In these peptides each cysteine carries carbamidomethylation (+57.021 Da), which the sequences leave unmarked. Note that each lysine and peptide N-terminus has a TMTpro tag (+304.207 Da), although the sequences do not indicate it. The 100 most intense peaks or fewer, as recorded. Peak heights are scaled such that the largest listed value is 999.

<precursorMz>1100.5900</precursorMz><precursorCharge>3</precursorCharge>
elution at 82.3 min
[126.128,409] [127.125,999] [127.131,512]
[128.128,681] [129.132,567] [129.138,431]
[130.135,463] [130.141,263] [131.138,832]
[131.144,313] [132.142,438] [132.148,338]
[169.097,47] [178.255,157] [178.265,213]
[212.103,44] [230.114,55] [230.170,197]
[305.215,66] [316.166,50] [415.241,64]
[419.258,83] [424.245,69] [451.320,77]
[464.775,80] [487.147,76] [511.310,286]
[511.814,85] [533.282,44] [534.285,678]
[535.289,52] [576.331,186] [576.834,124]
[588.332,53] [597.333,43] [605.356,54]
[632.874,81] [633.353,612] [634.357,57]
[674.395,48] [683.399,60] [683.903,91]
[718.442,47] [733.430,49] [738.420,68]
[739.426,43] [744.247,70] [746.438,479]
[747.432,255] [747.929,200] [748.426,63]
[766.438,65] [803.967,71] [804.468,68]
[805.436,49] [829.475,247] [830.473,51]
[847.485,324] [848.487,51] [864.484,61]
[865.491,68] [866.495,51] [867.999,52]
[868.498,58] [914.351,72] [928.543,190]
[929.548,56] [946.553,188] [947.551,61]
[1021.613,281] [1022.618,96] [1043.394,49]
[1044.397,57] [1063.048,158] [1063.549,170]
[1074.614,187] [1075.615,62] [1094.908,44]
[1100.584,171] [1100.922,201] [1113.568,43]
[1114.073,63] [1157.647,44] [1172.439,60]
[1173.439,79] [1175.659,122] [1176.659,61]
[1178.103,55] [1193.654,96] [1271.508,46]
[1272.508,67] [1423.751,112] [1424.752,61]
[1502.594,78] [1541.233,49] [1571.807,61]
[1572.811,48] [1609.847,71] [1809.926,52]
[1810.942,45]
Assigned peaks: 126.128 = reporter ion; 127.125 = reporter ion; 127.131 = reporter ion; 128.128 = reporter ion; 129.132 = reporter ion; 129.138 = reporter ion; 130.135 = reporter ion; 130.141 = reporter ion; 131.138 = reporter ion; 131.144 = reporter ion; 132.142 = reporter ion; 132.148 = reporter ion; 169.097 = int(PA); 212.103 = int(QT-H2O); 230.114 = int(QT); 305.215 = tag ion; 316.166 = int(PAF); 419.258 = b1+; 451.320 = y1+; 511.310 = y5++; 511.814 = y5++ M+1; 534.285 = b2+; 535.289 = b2+ M+1; 588.332 = y7-H2O++; 597.333 = y7++; 605.356 = a3+; 633.353 = b3+; 634.357 = b3+ M+1; 718.442 = a4+; 746.438 = b4+; 748.426 = y3-H2O+; 766.438 = y3+; 805.436 = y11++; 829.475 = b5-H2O+; 830.473 = b5-H2O+ M+1; 847.485 = b5+; 848.487 = b5+ M+1; 928.543 = b6-H2O+; 929.548 = b6-H2O+ M+1; 946.553 = b6+; 947.551 = b6+ M+1; 1021.613 = y5+; 1022.618 = y5+ M+1; 1063.048 = y16++; 1063.549 = y16++ M+1; 1074.614 = b7+; 1075.615 = b7+ M+1; 1094.908 = prec-NH3+++; 1100.584 = prec+++; 1100.922 = prec+++ M+1; 1113.568 = y17++; 1114.073 = y17++ M+1; 1157.647 = b8-H2O+; 1175.659 = b8+; 1176.659 = b8+ M+1; 1193.654 = y7+; 1423.751 = y9+; 1424.752 = y9+ M+1; 1609.847 = y11+; 1809.926 = y13+; 1810.942 = y13+ M+1
Suggested sequence: NDVITVQTPAFAESVTEGDVRWEK
Est. probability: 99%
Modified residues: only the fixed ones | Chemical formula: C134[13C]14H233N33[15N]4O47 | Calculated mass: 3298.7331 Da | Precursor mass error: +4.6 ppm | Intensity explained: 79% | Cleavages seen: 15 of 23 | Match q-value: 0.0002 | Species: Mus musculus | Observed mass: 3298.748 Da

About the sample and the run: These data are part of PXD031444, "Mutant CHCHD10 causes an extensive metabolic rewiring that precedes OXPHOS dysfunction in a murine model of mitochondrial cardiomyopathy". Taxon: Mus musculus. The peptides result from digestion with trypsin. Tandem mass spectra were obtained on Orbitrap Fusion Lumos by means of HCD fragmentation.